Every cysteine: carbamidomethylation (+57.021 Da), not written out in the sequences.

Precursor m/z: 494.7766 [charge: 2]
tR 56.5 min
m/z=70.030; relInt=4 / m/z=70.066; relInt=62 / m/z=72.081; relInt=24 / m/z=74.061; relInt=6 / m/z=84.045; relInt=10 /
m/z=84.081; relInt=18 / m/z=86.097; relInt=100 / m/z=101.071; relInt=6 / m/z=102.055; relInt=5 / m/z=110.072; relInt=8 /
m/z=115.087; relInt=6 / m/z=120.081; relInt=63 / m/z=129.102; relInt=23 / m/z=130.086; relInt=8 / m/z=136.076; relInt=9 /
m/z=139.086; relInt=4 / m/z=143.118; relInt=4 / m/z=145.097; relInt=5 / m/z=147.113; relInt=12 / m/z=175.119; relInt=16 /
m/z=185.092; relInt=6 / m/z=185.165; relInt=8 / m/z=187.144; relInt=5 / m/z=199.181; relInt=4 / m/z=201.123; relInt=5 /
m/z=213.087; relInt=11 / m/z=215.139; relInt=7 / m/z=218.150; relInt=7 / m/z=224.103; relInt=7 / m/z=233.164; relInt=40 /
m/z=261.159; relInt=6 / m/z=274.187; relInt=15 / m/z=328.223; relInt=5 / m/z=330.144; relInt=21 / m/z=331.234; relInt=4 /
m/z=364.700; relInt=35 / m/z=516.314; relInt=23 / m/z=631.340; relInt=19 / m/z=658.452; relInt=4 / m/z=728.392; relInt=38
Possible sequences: {"LFPDLEVR": "99%"}
Modifications: none | Calculated mass: 987.5389 Da | Precursor mass error: -0.3 ppm | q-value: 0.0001 | Residues the ladder does not order: L1-F2, L5-E6
Marked peaks:
m/z=70.030; relInt=4; ann=unknown / m/z=70.066; relInt=62; ann=imm P / m/z=72.081; relInt=24; ann=imm V / m/z=74.061; relInt=6; ann=unknown / m/z=84.045; relInt=10; ann=imm E-H2O /
m/z=84.081; relInt=18; ann=unknown / m/z=86.097; relInt=100; ann=imm L/I / m/z=101.071; relInt=6; ann=unknown / m/z=102.055; relInt=5; ann=imm E / m/z=110.072; relInt=8; ann=unknown /
m/z=115.087; relInt=6; ann=unknown / m/z=120.081; relInt=63; ann=imm F / m/z=129.102; relInt=23; ann=unknown / m/z=130.086; relInt=8; ann=unknown / m/z=136.076; relInt=9; ann=unknown /
m/z=139.086; relInt=4; ann=unknown / m/z=143.118; relInt=4; ann=unknown / m/z=145.097; relInt=5; ann=unknown / m/z=147.113; relInt=12; ann=unknown / m/z=175.119; relInt=16; ann=y1+ /
m/z=185.092; relInt=6; ann=internal-PD-CO / m/z=185.165; relInt=8; ann=unknown / m/z=187.144; relInt=5; ann=unknown / m/z=199.181; relInt=4; ann=unknown / m/z=201.123; relInt=5; ann=unknown /
m/z=213.087; relInt=11; ann=internal-PD / m/z=215.139; relInt=7; ann=unknown / m/z=218.150; relInt=7; ann=unknown / m/z=224.103; relInt=7; ann=unknown / m/z=233.164; relInt=40; ann=a2+ /
m/z=261.159; relInt=6; ann=b2+ / m/z=274.187; relInt=15; ann=y2+ / m/z=328.223; relInt=5; ann=unknown / m/z=330.144; relInt=21; ann=unknown / m/z=331.234; relInt=4; ann=unknown /
m/z=364.700; relInt=35; ann=y6++ / m/z=516.314; relInt=23; ann=y4+ / m/z=631.340; relInt=19; ann=y5+ / m/z=658.452; relInt=4; ann=unknown / m/z=728.392; relInt=38; ann=y6+

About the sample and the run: The sample analysed here came from Moorella thermoacetica ATCC 39073. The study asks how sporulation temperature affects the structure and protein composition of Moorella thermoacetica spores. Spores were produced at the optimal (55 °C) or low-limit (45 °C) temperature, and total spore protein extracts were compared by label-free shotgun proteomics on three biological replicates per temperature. Recorded for this sample: strain: ATCC 39073; material: spores; treatment: sporulation at 55 °C; medium: meat liver agar; extract: total spore protein extract. Protein digestion was performed with trypsin. Precursors were fragmented using HCD; instrument: Exactive Plus.